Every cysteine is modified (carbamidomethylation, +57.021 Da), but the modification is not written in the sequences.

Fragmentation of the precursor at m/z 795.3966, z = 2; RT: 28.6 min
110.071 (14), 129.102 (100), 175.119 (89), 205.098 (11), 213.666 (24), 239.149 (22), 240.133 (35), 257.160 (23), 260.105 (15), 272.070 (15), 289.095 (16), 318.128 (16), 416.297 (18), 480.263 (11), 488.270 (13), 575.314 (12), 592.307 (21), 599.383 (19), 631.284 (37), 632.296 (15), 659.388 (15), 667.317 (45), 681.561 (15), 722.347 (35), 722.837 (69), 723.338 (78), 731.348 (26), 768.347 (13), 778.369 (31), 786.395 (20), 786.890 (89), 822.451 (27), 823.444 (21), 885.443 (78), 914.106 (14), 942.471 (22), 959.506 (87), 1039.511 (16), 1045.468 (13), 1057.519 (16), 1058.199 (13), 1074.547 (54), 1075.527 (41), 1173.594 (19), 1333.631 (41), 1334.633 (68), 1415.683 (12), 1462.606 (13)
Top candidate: KQCVDHYNEIKR (prob. 0.99)
Mods: only the fixed ones
Formula: C67H108N22O21S
Precursor error: +0.4 ppm
Matched intensity: 63%
Bonds covered: 10 of 11
Protein: NADH dehydrogenase [ubiquinone] 1 alpha subcomplex subunit 10, mitochondrial (Ndufa10, Q99LC3)
Location: 181-192
Observed mass: 1588.779 Da
Identified fragments:
110.071 14 imm. H
129.102 100 unassigned
175.119 89 y1
205.098 11 unassigned
213.666 24 unassigned
239.149 22 b2-H2O
240.133 35 b2-NH3
257.160 23 b2
260.105 15 int CV
272.070 15 unassigned
289.095 16 int QC
318.128 16 unassigned
416.297 18 y3
480.263 11 y7^2+
488.270 13 unassigned
575.314 12 unassigned
592.307 21 unassigned
599.383 19 unassigned
631.284 37 b5
632.296 15 unassigned
659.388 15 y5
667.317 45 y10^2+
681.561 15 unassigned
722.347 35 y11-H2O^2+
722.837 69 y11-NH3^2+
723.338 78 y11-NH3^2+ 13C
731.348 26 y11^2+
768.347 13 b6
778.369 31 unassigned
786.395 20 parent-H2O^2+
786.890 89 parent-NH3^2+
822.451 27 y6
823.444 21 unassigned
885.443 78 unassigned
914.106 14 unassigned
942.471 22 y7-NH3
959.506 87 y7
1039.511 16 unassigned
1045.468 13 b8
1057.519 16 y8-NH3
1058.199 13 unassigned
1074.547 54 y8
1075.527 41 unassigned
1173.594 19 y9
1333.631 41 y10
1334.633 68 unassigned
1415.683 12 b11
1462.606 13 unassigned

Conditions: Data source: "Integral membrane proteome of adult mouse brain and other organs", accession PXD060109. Sample species: Mus musculus. Conditions of this sample: genotype: wild type; material: skeletal muscle; extract: integral membrane fraction (carbonate-extracted); time: adult. Protease for the digest: trypsin.